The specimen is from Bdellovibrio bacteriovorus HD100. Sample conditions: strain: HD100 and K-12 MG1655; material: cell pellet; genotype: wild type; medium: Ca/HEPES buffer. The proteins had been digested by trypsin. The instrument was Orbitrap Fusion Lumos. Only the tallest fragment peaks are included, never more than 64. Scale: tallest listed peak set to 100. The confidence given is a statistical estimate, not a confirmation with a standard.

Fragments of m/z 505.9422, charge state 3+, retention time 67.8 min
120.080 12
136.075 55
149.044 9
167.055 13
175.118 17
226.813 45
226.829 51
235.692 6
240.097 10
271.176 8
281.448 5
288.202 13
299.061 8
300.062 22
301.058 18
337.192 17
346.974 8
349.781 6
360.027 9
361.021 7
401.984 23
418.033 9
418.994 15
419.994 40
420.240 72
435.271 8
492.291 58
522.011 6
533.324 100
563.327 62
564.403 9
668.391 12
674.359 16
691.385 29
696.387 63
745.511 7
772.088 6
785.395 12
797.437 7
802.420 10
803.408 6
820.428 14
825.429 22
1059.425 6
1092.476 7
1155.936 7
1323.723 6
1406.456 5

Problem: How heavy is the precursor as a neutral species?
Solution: Result 1514.805 Da; calc: (m/z − 1.00728) × 3.

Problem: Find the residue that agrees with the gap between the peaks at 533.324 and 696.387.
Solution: The distance between the peaks is 163.063, which fits the residue mass of tyrosine (Y), 163.063.

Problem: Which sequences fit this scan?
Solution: [TMTpro]-DLYEQAGFIR (confidence 0.99)

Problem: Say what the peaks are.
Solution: immonium F = 120.080, immonium Y = 136.075, y1 = 175.118, y2-NH3 = 271.176, y2 = 288.202, b1 = 420.240, y3 = 435.271, y4 = 492.291, b2 = 533.324, y5 = 563.327, a3 = 668.391, y6-NH3 = 674.359, y6 = 691.385, b3 = 696.387, a4 = 797.437, y7-H2O = 802.420, y7-NH3 = 803.408, y7 = 820.428, b4 = 825.429

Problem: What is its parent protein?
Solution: Tetratricopeptide repeat protein (Bd0831, Q6MPL8), residues 455 to 464.